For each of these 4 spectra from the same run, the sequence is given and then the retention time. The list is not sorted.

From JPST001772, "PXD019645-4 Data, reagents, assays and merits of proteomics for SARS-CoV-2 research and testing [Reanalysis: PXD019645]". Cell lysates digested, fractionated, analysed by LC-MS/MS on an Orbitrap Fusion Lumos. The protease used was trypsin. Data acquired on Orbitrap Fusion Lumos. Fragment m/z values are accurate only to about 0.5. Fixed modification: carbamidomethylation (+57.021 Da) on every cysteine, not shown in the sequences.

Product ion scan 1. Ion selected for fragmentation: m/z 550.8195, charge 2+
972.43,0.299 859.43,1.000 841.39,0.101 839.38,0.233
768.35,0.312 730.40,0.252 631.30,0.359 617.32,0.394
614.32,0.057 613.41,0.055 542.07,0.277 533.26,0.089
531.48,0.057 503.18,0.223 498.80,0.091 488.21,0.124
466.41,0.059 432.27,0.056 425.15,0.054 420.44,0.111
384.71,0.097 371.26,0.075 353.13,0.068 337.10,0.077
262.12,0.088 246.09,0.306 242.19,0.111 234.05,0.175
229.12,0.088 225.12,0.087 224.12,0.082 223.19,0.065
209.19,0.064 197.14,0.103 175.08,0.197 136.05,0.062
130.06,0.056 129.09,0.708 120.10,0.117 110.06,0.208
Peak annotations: y1 (175.08) | b2-H2O (224.12) | b2-NH3 (225.12) | y2-NH3 (229.12) | b2 (242.19) | y2 (246.09) | b3-H2O (353.13) | b3 (371.26) | b4-H2O (466.41) | y4 (488.21) | p-H2O^2+ (542.07) | b5 (613.41) | y5 (617.32) | y6 (730.40) | y7-H2O (841.39) | y7 (859.43) | y8 (972.43)
Putative peptide: KLEIEIEAR (very high, 99%)
Elution time: 7.5 minutes

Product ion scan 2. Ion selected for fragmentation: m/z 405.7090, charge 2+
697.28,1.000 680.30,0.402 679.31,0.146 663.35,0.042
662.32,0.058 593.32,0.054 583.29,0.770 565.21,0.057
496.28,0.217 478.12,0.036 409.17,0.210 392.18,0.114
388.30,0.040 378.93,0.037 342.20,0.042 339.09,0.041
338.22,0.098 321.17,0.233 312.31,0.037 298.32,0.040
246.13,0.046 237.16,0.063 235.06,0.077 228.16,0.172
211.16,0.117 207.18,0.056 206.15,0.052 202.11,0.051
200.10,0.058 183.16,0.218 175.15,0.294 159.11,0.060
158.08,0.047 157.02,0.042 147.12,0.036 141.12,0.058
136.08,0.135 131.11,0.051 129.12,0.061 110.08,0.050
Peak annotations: Y immonium (136.08) | y1-NH3 (158.08) | y1 (175.15) | a2 (200.10) | b2-NH3 (211.16) | b2 (228.16) | y2-NH3 (321.17) | y2 (338.22) | y3-NH3 (392.18) | y3 (409.17) | y4 (496.28) | y5-H2O (565.21) | y5 (583.29) | y6-H2O (679.31) | y6-NH3 (680.30) | y6 (697.28)
Putative peptide: INSSAYR (very high, 99%)
Elution time: 3.4 minutes

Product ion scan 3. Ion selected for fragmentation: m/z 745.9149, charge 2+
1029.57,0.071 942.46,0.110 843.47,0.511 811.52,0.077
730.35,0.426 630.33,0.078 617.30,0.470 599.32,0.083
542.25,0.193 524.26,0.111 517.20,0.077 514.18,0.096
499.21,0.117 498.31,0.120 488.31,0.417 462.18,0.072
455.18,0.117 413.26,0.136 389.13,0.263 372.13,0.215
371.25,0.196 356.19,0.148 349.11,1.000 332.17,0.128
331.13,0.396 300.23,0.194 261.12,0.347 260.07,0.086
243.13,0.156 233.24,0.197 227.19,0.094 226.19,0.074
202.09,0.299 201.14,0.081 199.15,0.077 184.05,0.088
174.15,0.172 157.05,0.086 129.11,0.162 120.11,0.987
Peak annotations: F immonium (120.11) | y1-H2O (129.11) | a2 (174.15) | b2-H2O (184.05) | b2 (202.09) | y2-H2O (243.13) | y2 (261.12) | b3-H2O (331.13) | b3 (349.11) | y3-H2O (371.25) | y3-NH3 (372.13) | y3 (389.13) | y7-H2O^2+ (413.26) | b4 (462.18) | y4 (488.31) | y5-H2O (599.32) | y5 (617.30) | b6-H2O (630.33) | y6 (730.35) | y7 (843.47) | y8 (942.46) | y9 (1029.57)
Putative peptide: NSFISVLIEVQNK (very high, 99%)
Elution time: 14.7 minutes

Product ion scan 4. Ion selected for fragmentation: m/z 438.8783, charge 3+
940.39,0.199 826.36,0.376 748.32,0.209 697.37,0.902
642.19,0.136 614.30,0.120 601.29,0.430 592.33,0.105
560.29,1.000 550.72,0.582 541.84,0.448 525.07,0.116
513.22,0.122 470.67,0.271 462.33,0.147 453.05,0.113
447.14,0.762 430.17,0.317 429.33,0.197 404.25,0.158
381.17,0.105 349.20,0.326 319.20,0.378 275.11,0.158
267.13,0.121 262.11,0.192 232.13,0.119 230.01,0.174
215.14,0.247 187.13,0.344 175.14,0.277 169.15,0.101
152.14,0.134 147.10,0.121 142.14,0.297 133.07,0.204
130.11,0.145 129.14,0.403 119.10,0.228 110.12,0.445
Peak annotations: H immonium (110.12) | y1 (175.14) | a2 (187.13) | b2 (215.14) | y2 (232.13) | y3 (319.20) | y6^2+ (349.20) | y4-NH3 (430.17) | y4 (447.14) | y8^2+ (470.67) | y9^2+ (550.72) | y5 (560.29) | y10-H2O^2+ (592.33) | y10^2+ (601.29) | y6 (697.37) | y7 (826.36) | y8 (940.39)
Putative peptide: LTCNEHLQSGR (very high, 99%)
Elution time: 3.3 minutes